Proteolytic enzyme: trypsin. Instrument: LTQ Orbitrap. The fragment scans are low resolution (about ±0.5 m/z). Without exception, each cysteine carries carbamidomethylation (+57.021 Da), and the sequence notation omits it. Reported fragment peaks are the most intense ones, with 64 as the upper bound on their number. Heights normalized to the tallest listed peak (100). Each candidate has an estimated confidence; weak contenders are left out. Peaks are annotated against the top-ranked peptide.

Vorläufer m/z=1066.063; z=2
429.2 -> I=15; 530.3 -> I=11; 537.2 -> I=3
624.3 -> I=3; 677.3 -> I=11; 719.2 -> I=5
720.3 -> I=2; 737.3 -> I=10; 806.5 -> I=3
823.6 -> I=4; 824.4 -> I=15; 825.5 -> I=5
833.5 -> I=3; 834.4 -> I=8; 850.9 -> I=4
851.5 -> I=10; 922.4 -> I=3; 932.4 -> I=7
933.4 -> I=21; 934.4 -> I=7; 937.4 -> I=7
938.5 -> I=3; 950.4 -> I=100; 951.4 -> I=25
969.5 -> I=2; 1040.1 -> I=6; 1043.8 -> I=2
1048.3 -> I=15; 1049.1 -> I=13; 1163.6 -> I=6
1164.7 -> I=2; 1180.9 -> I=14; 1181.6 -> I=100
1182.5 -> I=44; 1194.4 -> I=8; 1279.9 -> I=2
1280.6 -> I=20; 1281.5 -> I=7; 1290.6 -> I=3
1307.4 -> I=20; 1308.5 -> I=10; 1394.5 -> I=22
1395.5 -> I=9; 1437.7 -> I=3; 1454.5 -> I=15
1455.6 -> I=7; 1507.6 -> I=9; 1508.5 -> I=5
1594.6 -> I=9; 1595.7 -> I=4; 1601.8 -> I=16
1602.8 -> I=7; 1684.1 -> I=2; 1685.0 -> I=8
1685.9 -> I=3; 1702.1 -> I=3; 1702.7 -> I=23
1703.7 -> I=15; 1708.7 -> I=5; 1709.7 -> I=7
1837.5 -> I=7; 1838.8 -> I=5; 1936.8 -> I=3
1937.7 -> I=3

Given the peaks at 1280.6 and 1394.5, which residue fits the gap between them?
The step is 113.9; asparagine (N) has residue mass 114.0 and matches it.

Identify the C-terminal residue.
Lysine (K).

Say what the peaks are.
y4 429.2; y5 530.3; y6 677.3; y7 824.4; y8 937.4; y10 1181.6; y11 1280.6; y12 1394.5; y13 1507.6; y14 1594.6; y15 1708.7; y17 1936.8; b5 537.2; b6 624.3; b7 737.3; b8 851.5; b9 950.4; b11 1194.4; b12 1307.4; b13 1454.5; b14 1601.8; b15 1702.7; y7-18 806.5; y10-18 1163.6; b7-18 719.2; b8-17 834.4; b9-18 932.4; b9-17 933.4; b12-17 1290.6; b13-17 1437.7; a9 922.4; y7 13C 825.5; b9-17 13C 934.4; y8 13C 938.5; b9 13C 951.4; y10 13C 1182.5; y11 13C 1281.5; b12 13C 1308.5; y12 13C 1395.5; b13 13C 1455.6; y13 13C 1508.5; y14 13C 1595.7; b14 13C 1602.8; b15 13C 1703.7; y17 13C 1937.7

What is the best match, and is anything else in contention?
GHVENSLNVPFLFFTPQGK - 99%